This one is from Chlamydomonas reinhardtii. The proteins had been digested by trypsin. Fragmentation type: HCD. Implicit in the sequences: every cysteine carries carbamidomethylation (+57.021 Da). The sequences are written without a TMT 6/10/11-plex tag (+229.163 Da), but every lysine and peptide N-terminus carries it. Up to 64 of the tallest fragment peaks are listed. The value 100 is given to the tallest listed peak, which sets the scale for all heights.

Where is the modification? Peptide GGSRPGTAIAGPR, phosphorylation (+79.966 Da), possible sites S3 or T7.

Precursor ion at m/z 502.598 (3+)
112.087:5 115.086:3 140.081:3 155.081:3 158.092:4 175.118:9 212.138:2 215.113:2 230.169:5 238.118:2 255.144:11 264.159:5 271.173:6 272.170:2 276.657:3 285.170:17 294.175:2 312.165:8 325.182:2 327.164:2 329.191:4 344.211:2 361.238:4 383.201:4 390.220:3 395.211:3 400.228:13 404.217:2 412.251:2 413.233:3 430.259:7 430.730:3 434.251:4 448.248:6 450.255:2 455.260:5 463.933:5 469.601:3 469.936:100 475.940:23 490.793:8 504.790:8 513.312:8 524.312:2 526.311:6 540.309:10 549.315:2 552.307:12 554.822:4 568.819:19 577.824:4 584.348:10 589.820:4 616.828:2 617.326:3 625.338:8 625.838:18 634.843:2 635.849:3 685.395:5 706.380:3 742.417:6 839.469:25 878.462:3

The site is S3: GGS[Phospho]RPGTAIAGPR. What is seen for y7 at 685.395, y8 at 742.417 and y9 at 839.469 fits S3 and does not fit T7.

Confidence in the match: firm, 99%
Assignments: y1 = 175.12 | y2 = 272.17 | y3 = 329.19 | y4 = 400.23 | y5 = 513.31 | y6 = 584.35 | y7 = 685.40 | y8 = 742.42 | y9 = 839.47 | b2 = 344.21 | y1-NH3 = 158.09 | y2-NH3 = 255.14 | y3-NH3 = 312.17 | y4-NH3 = 383.20 | b3-H3PO4 = 413.23 | b4-H3PO4^2+ = 285.17 | b8-H3PO4^2+ = 448.25 | b9-H3PO4^2+ = 504.79 | b10-H3PO4^2+ = 540.31 | b11-H3PO4^2+ = 568.82 | p-H3PO4^3+ = 469.94 | PG internal = 155.08 | PGTA internal = 327.16 | R-NH3 immonium = 112.09 | whole tag = 230.17